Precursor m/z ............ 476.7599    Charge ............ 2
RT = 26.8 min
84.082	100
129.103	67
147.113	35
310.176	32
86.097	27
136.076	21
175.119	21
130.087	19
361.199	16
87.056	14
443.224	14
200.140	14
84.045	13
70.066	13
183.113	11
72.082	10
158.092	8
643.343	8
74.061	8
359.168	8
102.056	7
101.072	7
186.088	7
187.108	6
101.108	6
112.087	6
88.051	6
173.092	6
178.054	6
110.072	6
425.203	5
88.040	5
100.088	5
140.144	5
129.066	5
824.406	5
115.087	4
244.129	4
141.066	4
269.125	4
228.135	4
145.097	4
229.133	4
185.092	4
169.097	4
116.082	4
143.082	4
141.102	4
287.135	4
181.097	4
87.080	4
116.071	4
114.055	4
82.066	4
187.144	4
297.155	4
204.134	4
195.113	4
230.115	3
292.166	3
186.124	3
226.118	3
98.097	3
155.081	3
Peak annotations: [(147.113, "y1 +K"), (310.176, "y2 +Y"), (425.203, "y3 +D"), (824.406, "y7"), (186.124, "b2 +KG"), (643.343, "b6"), (129.103, "y1-H2O"), (130.087, "y1-NH3"), (292.166, "y2-H2O"), (169.097, "b2-NH3"), (297.155, "b3-NH3"), (101.108, "a1"), (269.125, "internal GQT-H2O"), (287.135, "internal GQT"), (74.061, "imm. T"), (84.045, "imm. Q-NH3"), (84.082, "imm. K-NH3"), (86.097, "imm. L/I"), (88.040, "imm. D"), (101.072, "imm. Q"), (136.076, "imm. Y")]
Assignment: KGQTIDYK
Probability correct: 0.99
Next best: none close
Modified residues: none
Molecular formula: C42H69N11O14
Calculated mass: 951.5025 Da
Mass error: +2.8 ppm
Explained intensity: 58%
Cleavages seen: 5 of 7
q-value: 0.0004
Organism: Mycolicibacterium smegmatis
Order not shown by the fragments: Q3-I5

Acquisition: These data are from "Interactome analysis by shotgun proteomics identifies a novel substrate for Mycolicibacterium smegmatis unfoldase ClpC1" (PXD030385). The sample was obtained from Mycolicibacterium smegmatis MC2 155. Sample conditions: strain: MC2155; treatment: anti-FLAG co-immunoprecipitation. The peptides come from proteins digested with trypsin. Data acquired on Q Exactive.